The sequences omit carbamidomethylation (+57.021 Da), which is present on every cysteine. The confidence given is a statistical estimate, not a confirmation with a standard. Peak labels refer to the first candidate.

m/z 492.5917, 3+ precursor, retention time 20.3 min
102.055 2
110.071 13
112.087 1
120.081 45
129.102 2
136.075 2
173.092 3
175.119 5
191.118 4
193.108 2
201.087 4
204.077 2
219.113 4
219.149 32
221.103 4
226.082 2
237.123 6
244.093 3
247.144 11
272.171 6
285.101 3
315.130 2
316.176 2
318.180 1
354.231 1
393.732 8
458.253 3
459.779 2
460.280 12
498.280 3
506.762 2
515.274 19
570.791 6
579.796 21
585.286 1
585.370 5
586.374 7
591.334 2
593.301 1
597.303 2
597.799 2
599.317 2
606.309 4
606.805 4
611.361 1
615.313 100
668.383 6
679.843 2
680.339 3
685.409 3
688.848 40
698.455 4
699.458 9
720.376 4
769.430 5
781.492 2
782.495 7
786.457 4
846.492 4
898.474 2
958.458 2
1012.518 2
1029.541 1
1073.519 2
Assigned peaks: 615.313 -> y11(2+); 120.081 -> Imm-F; 688.848 -> y12(2+); 219.149 -> a2; 579.796 -> y10(2+); 515.274 -> y9(2+); 247.144 -> b2; 393.732 -> y7(2+); 570.791 -> y10-H2O(2+); 272.171 -> y2; 668.383 -> y6-NH3; 175.119 -> y1; 769.430 -> y7-NH3; 201.087 -> AE internal; 786.457 -> y7; 191.118 -> FA-CO internal; 606.805 -> y11-NH3(2+); 606.309 -> y11-H2O(2+); 219.113 -> FA internal; 498.280 -> y4-NH3; 458.253 -> y8(2+); 685.409 -> y6; 173.092 -> AE-CO internal; 244.093 -> EN internal; 680.339 -> y12-NH3(2+); 1012.518 -> y9-NH3; 506.762 -> y9-NH3(2+); 679.843 -> y12-H2O(2+); 898.474 -> y8-NH3; 102.055 -> Imm-E; 226.082 -> EN-H2O internal; 315.130 -> AEN internal; 318.180 -> b3; 112.087 -> Imm-R-NH3; 1029.541 -> y9; 611.361 -> y5-NH3
Peptide call: VFAENETGLSRPR (confident)
Molecular formula: C63H102N20O21 | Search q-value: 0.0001 | Source protein: Titin (TTN, Q8WZ42) | Location: 31432-31444 | Species: Homo sapiens | Precursor neutral mass: 1474.753 Da

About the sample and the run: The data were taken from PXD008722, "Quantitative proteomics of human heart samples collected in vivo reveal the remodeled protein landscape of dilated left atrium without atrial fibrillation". The sample originates from Homo sapiens. Proteins were cut into peptides with trypsin. Acquisition details: instrument Q Exactive, fragmentation HCD.